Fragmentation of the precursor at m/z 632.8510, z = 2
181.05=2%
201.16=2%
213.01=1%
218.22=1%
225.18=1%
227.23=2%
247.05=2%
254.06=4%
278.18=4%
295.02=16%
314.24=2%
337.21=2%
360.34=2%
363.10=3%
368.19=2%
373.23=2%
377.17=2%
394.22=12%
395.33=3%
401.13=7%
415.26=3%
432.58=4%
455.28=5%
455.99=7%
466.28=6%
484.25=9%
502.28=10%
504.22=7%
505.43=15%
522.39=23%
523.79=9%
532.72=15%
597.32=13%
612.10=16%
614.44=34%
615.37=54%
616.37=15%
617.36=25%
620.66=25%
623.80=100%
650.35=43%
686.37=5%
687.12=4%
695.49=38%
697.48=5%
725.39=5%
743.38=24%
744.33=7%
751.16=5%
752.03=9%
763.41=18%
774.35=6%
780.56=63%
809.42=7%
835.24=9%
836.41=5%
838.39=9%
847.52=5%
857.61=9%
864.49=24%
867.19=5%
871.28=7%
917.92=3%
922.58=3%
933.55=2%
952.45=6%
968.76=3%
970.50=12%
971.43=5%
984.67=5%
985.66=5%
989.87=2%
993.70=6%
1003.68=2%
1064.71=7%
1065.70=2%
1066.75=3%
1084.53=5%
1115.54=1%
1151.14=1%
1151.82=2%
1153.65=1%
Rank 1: LSAETLQQVNR(+6)
Assignment confidence: secure, 99%
Molecular formula: C46[13C]6H91N17O19
Monoisotopic mass: 1263.6878 Da
Source protein: Pseudouridylate synthase 1 homolog (PUS1, Q9Y606)
Observed mass: 1263.687 Da
Order not shown by the fragments: L1-S2, A3-E4
Fragment ions: y1 181.05, b2 201.16, b3-H2O 254.06, y2-NH3 278.18, y2 295.02, a4 373.23, y3-NH3 377.17, y3 394.22, y3+i 395.33, b4 401.13, b5-H2O 484.25, b5 502.28, y4-H2O 504.22, y4 522.39, y9-H2O²⁺ 523.79, y9²⁺ 532.72, b6-H2O 597.32, b6 615.37, b6+i 616.37, precursor-H2O²⁺ 623.80, y5 650.35, b7-H2O 725.39, b7 743.38, b7+i 744.33, y6 763.41, y7-NH3 847.52, y7 864.49, b9-H2O 952.45, b9 970.50, b9+i 971.43, y9 1064.71, y9+i 1065.70, b10 1084.53

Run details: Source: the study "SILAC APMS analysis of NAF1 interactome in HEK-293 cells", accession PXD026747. Sample origin: Homo sapiens. Sample details: strain: Flp-In T-REx 293; material: cells; time: 3 h induction. Digestion enzyme: trypsin. The spectra were recorded on LTQ Orbitrap Elite. The fragment scans are low resolution (about ±0.5 m/z).